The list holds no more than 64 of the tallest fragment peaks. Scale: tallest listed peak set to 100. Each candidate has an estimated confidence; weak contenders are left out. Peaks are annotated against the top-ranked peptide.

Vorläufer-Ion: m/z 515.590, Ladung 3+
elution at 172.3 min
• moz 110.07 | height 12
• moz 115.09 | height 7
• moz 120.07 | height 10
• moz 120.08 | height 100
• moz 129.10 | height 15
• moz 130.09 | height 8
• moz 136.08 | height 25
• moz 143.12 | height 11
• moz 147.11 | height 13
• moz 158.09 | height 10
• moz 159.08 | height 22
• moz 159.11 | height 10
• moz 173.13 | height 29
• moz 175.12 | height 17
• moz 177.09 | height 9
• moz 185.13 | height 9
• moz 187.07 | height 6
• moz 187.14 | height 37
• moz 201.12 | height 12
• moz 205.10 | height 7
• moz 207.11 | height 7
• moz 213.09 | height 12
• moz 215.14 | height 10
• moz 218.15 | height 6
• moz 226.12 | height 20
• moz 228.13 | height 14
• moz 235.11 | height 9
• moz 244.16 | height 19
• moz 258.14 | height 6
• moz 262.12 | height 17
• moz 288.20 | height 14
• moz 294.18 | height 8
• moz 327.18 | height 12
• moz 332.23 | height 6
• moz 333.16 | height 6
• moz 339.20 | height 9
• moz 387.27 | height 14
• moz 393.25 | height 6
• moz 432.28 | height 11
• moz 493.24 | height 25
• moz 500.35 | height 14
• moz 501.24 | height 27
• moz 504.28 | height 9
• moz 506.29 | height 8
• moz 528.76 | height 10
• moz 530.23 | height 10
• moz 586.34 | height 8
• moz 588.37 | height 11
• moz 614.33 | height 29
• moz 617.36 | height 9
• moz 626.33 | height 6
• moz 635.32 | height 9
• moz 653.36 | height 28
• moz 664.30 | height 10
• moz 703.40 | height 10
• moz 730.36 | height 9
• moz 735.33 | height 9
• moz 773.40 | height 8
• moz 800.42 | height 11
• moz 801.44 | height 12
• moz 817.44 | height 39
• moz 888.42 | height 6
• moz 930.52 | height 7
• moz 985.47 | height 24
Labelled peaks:
147.11,y1
332.23,y2
626.33,y4
773.40,y5
888.42,y6
985.47,y7
493.24,y7^2
528.76,y8^2
228.13,b3
129.10,y1-H2O
130.09,y1-NH3
333.16,int(FNA)
120.08,imm. F
136.08,imm. Y
Plausible peptides:
1. GGLFNAPDFYMK[Carbamidomethyl]K - 85%
Chemical formula: C72H105N17O19S | Calculated mass: 1543.7493 Da | Intensity explained: 29% | Order not shown by the fragments: G1-L3, F4-N5, Y10-M11

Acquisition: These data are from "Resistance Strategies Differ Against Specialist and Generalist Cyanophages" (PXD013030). The sample: organism: Synechococcus; treatment: cyanophage infection. Digested with trypsin. Spectra were acquired by HCD fragmentation; the instrument was Q Exactive.